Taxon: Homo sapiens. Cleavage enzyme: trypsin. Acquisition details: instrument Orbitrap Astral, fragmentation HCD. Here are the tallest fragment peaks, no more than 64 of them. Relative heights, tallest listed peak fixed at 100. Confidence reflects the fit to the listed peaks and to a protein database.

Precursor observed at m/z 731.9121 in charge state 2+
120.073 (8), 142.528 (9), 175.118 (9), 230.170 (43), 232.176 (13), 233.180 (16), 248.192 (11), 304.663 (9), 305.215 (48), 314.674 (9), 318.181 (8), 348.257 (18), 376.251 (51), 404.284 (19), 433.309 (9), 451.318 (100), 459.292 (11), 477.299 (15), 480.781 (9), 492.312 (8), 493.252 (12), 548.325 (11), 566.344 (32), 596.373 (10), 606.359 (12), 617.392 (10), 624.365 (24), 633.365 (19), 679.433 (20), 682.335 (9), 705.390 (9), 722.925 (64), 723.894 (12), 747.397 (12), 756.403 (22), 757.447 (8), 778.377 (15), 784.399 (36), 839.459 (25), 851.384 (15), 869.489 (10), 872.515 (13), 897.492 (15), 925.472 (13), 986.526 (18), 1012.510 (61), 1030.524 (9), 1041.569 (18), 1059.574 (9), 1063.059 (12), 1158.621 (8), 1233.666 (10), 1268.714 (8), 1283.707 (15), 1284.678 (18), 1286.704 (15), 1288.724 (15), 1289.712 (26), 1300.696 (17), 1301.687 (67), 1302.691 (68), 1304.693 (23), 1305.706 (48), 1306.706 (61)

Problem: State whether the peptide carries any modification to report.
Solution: Yes, this peptide has a TMTpro tag on the N-terminus, carbamidomethylation on C4 and a TMTpro tag on K7.

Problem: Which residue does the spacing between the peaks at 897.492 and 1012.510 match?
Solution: Subtraction gives 115.018, which matches the residue mass of aspartate (D) (115.027).

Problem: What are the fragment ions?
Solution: 451.318 -> y1, 1012.510 -> b6, 376.251 -> b1, 305.215 -> whole tag, 784.399 -> b4, 566.344 -> y2, 839.459 -> y4, 624.365 -> b3, 756.403 -> a4, 679.433 -> y3, 986.526 -> y5, 348.257 -> a1, 477.299 -> b2, 897.492 -> b5, 606.359 -> b3-H2O, 459.292 -> b2-H2O, 596.373 -> a3, 869.489 -> a5, 433.309 -> y1-H2O

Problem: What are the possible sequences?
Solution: (tmtpro)-ATFC(cam)LDK(tmtpro), probability 99%

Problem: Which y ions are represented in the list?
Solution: y1, y2, y3, y4 and y5.

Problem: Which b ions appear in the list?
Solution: b1, b2, b3, b4, b5 and b6.